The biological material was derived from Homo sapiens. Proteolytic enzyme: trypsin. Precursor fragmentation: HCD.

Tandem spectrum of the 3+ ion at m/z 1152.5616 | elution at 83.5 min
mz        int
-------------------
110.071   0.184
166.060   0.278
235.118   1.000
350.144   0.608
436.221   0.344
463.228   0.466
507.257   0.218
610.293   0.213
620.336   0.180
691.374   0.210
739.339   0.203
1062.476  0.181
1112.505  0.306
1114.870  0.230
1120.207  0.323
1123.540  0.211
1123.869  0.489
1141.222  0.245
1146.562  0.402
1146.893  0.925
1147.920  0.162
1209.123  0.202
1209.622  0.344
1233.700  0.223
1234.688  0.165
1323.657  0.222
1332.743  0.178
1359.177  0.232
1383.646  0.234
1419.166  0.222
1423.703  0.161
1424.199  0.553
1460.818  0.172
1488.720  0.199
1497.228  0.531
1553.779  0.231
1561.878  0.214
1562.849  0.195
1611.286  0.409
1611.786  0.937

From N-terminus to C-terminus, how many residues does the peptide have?
A total of 31 residues.

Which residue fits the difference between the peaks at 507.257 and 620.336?
Difference 113.079, in line with leucine or isoleucine (L/I) (residue mass 113.084).

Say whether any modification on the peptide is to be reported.
None.

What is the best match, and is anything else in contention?
PHDIFEANDLFENTNHTQVQSTLLALASMAK
Conf.: highly likely, 90%

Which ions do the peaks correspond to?
- 235.118: b2
- 1611.786: y29(2+) M+1
- 1146.893: precursor-NH3(3+)
- 350.144: b3
- 1497.228: y27(2+)
- 463.228: b4
- 1611.286: y29(2+)
- 1146.562: precursor-H2O(3+)
- 436.221: y4
- 1209.622: y22(2+) M+1
- 1120.207: y30(3+)
- 1359.177: y25(2+)
- 1553.779: y28(2+)
- 1323.657: y24(2+)
- 507.257: y5
- 610.293: b5
- 691.374: y7
- 739.339: b6
- 1209.123: y22(2+)
- 1488.720: y27-NH3(2+)
- 110.071: H immonium
- 1062.476: b18(2+)
- 620.336: y6
- 1332.743: y13
- 1460.818: y14
- 1423.703: y26(2+)